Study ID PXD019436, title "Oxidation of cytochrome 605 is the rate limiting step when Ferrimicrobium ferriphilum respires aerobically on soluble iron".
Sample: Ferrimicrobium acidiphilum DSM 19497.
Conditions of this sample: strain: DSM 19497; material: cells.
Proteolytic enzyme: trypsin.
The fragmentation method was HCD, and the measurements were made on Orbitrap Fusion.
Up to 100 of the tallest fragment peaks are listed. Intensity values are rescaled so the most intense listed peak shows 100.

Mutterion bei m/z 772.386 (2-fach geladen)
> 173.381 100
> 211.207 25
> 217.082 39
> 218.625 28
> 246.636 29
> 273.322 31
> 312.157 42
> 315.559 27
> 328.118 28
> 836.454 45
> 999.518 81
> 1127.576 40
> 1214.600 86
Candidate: DTISQYYDNLIAK (confidence 90%)
Molecular formula: C69H106N16O24 | Theoretical neutral mass: 1542.7566 Da | Explained intensity: 55% | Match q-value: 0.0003 | Protein: biotin carboxylase (accA1, A0A0D8FYI1) | Residues: 376-388 | Precursor neutral mass: 1542.757 Da | Specificity: one end was not made by the enzyme | Order not shown by the fragments: D1-T2, Y7-K13
Interpreted peaks:
  1214.60 y10
  999.52 y8
  836.45 y7
  312.16 b3-H2O
  1127.58 y9
  217.08 b2